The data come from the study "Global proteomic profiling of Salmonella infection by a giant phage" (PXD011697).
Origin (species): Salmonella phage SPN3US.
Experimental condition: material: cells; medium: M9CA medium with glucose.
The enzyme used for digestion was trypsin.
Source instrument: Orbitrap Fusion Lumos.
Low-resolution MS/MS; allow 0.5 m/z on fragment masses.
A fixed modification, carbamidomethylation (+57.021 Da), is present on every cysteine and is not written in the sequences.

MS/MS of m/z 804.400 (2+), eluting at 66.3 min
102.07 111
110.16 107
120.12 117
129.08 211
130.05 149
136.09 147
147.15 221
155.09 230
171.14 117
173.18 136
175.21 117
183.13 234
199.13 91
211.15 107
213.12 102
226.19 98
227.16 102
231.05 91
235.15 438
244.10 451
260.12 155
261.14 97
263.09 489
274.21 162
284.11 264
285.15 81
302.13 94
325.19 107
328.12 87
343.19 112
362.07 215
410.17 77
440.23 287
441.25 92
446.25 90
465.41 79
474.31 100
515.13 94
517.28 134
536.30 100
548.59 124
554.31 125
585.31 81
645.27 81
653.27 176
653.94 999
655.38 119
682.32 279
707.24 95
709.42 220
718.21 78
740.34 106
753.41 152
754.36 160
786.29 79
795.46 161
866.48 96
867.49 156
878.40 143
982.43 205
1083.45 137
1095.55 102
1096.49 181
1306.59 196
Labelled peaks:
imm. F 120.12
y1-18 129.08
imm. Y 136.09
y1 147.15
y2-18 226.19
a2 235.15
y2 244.10
b2 263.09
y3-18 325.19
y3 343.19
b3 362.07
y4 440.23
y4 13C 441.25
y5-18 536.30
y5 554.31
parent-18^2 795.46
y8 867.49
y9 982.43
y10 1083.45
Proposed sequence: DFVYTDAELNPVPK
How sure: very strong, 99%
Bonds covered: 10 of 13
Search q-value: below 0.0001
From protein: Putative virion structural protein 10 (SPN3US_0084, G5DEH7)
Precursor neutral mass: 1606.785 Da